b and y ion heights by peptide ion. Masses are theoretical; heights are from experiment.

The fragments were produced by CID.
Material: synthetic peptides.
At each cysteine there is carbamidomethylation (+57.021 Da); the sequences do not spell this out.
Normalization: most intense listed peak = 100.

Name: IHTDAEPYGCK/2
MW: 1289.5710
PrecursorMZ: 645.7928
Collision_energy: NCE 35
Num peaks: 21
251.150 42 b2
307.143 1 y2
334.156 2 b6^2+
352.198 6 b3
364.165 2 y3
377.165 1 y6^2+
467.225 4 b4
527.228 1 y4
538.262 4 b5
572.740 1 b10^2+
589.251 31 y10^2+
624.281 21 y5
667.305 11 b6
753.324 5 y6
764.357 1 b7
824.361 14 y7
927.421 2 b8
939.388 18 y8
984.442 1 b9
1040.435 100 y9
1144.473 2 b10

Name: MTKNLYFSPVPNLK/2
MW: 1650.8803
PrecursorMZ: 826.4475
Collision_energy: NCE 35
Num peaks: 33
233.095 1 b2
260.197 3 y2
361.190 5 b3
374.240 3 y3
451.261 2 y8^2+
471.293 98 y4
475.233 14 b4
493.244 1 b8^2+
541.771 1 b9^2+
570.361 10 y5
588.317 33 b5
589.334 11 y10^2+
646.356 28 y11^2+
667.414 45 y6
696.853 2 b12^2+
710.403 58 y12^2+
751.381 44 b6
753.395 17 b13^2+
754.446 88 y7
760.927 15 y13^2+
898.449 43 b7
901.514 79 y8
985.481 29 b8
1064.578 100 y9
1082.534 1 b9
1177.662 34 y10
1181.602 69 b10
1278.655 2 b11
1291.704 44 y11
1392.698 7 b12
1419.799 3 y12
1505.782 4 b13
1520.847 1 y13

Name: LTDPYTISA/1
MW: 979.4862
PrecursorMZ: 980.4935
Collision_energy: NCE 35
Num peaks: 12
290.171 1 y3
330.166 1 b3
391.219 1 y4
427.219 1 b4
554.282 1 y5
590.282 4 b5
651.335 12 y6
691.330 11 b6
766.362 3 y7
804.414 100 b7
867.409 1 y8
891.446 16 b8

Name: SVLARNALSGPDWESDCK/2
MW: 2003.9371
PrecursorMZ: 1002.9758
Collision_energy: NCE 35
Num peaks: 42
300.192 1 b3
307.143 12 y2
371.229 1 b4
422.170 2 y3
485.277 2 b10^2+
509.202 19 y4
527.330 10 b5
547.216 2 y9^2+
591.317 1 b12^2+
638.245 8 y5
641.373 10 b6
647.274 2 y11^2+
684.357 9 b13^2+
712.410 10 b7
739.814 4 y13^2+
792.394 1 b15^2+
817.865 7 y14^2+
824.324 58 y6
825.494 53 b8
849.908 2 b16^2+
853.384 9 y15^2+
909.926 15 y16^2+
912.526 27 b9
929.923 14 b17^2+
939.351 12 y7
959.460 15 y17^2+
969.548 33 b10
1036.404 13 y8
1066.600 7 b11
1093.426 29 y9
1180.458 42 y10
1181.627 100 b12
1293.542 11 y11
1364.579 4 y12
1367.707 16 b13
1478.622 6 y13
1496.749 36 b14
1583.781 3 b15
1634.723 2 y14
1698.808 70 b16
1705.760 1 y15
1858.839 4 b17

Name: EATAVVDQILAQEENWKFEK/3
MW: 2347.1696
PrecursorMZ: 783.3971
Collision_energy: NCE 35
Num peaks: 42
276.155 1 y2
276.163 1 y4^2+
302.135 1 b3
373.172 1 b4
423.224 1 y3
426.224 10 y6^2+
472.240 4 b5
490.745 1 y7^2+
551.319 1 y4
571.309 1 b6
619.296 2 y9^2+
654.815 4 y10^2+
686.336 1 b7
711.357 25 y11^2+
737.398 1 y5
767.899 1 y12^2+
814.394 1 b8
831.928 3 y13^2+
851.441 1 y6
889.441 50 y14^2+
927.478 1 b9
938.976 100 y15^2+
963.484 1 b17^2+
980.484 2 y7
988.510 53 y16^2+
1024.028 33 y17^2+
1037.018 1 b18^2+
1040.562 1 b10
1074.552 36 y18^2+
1101.539 1 b19^2+
1109.526 1 y8
1111.599 1 b11
1237.585 1 y9
1239.658 1 b12
1308.622 1 y10
1368.701 1 b13
1421.706 1 y11
1497.743 1 b14
1534.790 1 y12
1611.786 1 b15
1662.849 1 y13
1925.960 1 b17

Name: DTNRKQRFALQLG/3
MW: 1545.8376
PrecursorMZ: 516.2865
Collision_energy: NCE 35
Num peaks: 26
189.123 5 y2
217.082 1 b2
244.117 1 b4^2+
308.164 1 b5^2+
317.182 1 y3
331.125 1 b3
372.193 1 b6^2+
430.266 1 y4
450.244 1 b7^2+
466.769 1 y8^2+
487.226 2 b4
501.303 1 y5
523.778 1 b8^2+
559.297 2 b9^2+
608.867 1 y10^2+
615.321 3 b5
615.839 9 b10^2+
648.372 1 y6
665.889 1 y11^2+
679.868 100 b11^2+
716.413 1 y12^2+
736.410 4 b12^2+
743.379 1 b6
804.473 1 y7
899.481 1 b7
932.531 1 y8

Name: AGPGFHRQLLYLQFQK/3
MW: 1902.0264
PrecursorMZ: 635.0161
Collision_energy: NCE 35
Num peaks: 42
211.624 1 y3^2+
226.119 1 b3
275.171 3 y2
283.140 4 b4
284.137 1 b6^2+
332.195 2 y5^2+
362.188 10 b7^2+
413.727 5 y6^2+
422.240 14 y3
426.217 29 b8^2+
430.208 8 b5
470.269 7 y7^2+
482.759 62 b9^2+
539.301 76 b10^2+
550.298 28 y4
567.267 15 b6
590.840 4 y9^2+
620.833 67 b11^2+
663.382 45 y5
668.890 40 y10^2+
677.375 46 b12^2+
723.369 7 b7
737.420 85 y11^2+
741.404 62 b13^2+
810.954 47 y12^2+
814.938 48 b14^2+
826.446 100 y6
839.465 69 y13^2+
851.427 5 b8
878.968 57 b15^2+
887.991 47 y14^2+
916.502 7 y15^2+
939.530 44 y7
964.511 5 b9
1052.614 8 y8
1077.595 7 b10
1180.672 3 y9
1240.659 2 b11
1336.774 1 y10
1353.743 2 b12
1481.801 1 b13
1628.870 1 b14

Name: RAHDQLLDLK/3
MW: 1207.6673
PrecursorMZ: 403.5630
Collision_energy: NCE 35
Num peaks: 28
147.113 2 y1
183.106 1 b3^2+
188.116 1 y3^2+
228.146 1 b2
240.619 2 b4^2+
244.658 1 y4^2+
260.197 30 y2
301.200 1 y5^2+
304.649 7 b5^2+
361.191 9 b6^2+
365.204 3 b3
365.229 3 y6^2+
375.224 1 y3
417.733 3 b7^2+
422.742 1 y7^2+
475.246 100 b8^2+
480.231 3 b4
488.308 2 y4
491.272 1 y8^2+
526.790 1 y9^2+
531.788 1 b9^2+
601.392 3 y5
608.290 2 b5
721.374 1 b6
729.451 1 y6
834.458 1 b7
844.477 1 y7
949.485 1 b8

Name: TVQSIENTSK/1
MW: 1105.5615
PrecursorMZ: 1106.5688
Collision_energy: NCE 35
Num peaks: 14
329.182 5 b3
335.193 6 y3
416.214 10 b4
449.235 72 y4
529.298 10 b5
578.278 100 y5
658.341 13 b6
691.362 38 y6
772.384 10 b7
778.394 90 y7
873.431 42 b8
906.453 58 y8
960.463 10 b9
1005.521 9 y9

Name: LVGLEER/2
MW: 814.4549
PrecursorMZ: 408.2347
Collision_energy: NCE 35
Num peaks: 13
175.119 1 y1
213.160 27 b2
270.181 2 b3
302.158 1 y5^2+
304.162 2 y2
351.693 2 y6^2+
383.265 4 b4
433.204 8 y3
512.308 1 b5
546.288 2 y4
603.310 100 y5
641.350 1 b6
702.378 3 y6

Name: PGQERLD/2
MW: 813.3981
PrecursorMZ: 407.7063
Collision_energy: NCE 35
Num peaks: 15
134.045 3 y1
155.081 17 b2
247.129 4 y2
283.140 16 b3
284.646 20 b5^2+
330.669 7 y5^2+
341.188 45 b6^2+
359.180 4 y6^2+
403.230 7 y3
412.183 1 b4
532.273 40 y4
568.284 10 b5
660.331 50 y5
681.368 4 b6
717.353 100 y6